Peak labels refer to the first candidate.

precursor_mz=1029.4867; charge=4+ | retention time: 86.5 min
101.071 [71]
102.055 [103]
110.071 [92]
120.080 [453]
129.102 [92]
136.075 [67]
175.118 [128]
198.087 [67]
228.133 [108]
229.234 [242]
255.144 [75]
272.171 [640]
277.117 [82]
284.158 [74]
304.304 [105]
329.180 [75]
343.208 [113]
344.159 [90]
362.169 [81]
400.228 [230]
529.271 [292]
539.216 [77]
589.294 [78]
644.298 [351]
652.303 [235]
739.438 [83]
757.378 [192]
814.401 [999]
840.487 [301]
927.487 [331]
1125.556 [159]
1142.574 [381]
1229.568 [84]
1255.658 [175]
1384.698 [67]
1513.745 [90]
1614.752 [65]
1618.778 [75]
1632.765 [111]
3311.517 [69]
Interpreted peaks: 175.12 [y1], 272.17 [y2], 343.21 [y3], 400.23 [y4], 529.27 [y5], 644.30 [y6], 757.38 [y7], 814.40 [y8], 927.49 [y9], 1142.57 [y11], 1255.66 [y12], 1384.70 [y13], 1513.75 [y14], 539.22 [b5], 652.30 [b6], 1632.77 [b15], 255.14 [y2-NH3], 1125.56 [y11-NH3], 1614.75 [b15-H2O], 228.13 [int(LN)], 277.12 [int(FE)], 329.18 [int(TLN)], 344.16 [int(TPY-H2O)], 362.17 [int(TPY)], 589.29 [int(PYTLN)], 101.07 [imm. Q], 102.06 [imm. E], 110.07 [imm. H], 120.08 [imm. F], 136.08 [imm. Y]
Shortlist: {"ASHNELPHTELSSQTPYTLNFSFEELNTLGLDEGAPR": "90%"}
Molecular formula: C180H272N48O63
Explained intensity: 83%
Cleavages seen: 16 of 36
From protein: Kinase D-interacting substrate of 220 kDa (KIDINS220, Q9ULH0)
Position in protein: 1308-1344
Observed mass: 4113.918 Da
Residues the ladder does not order: A1-E5, P7-T15, P16-F23, N27-T28

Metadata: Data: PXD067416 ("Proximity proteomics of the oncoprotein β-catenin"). The biological source of the sample is Homo sapiens. The sample: strain: HEK293T; material: cells, streptavidin pull-down of biotinylated proteins; treatment: biotin; dose: 500 µM biotin; time: 0.5 h biotin labelling; medium: DMEM with 10% fetal bovine serum. The proteins were cleaved with trypsin. Precursors were fragmented using HCD; instrument: LTQ Orbitrap Velos.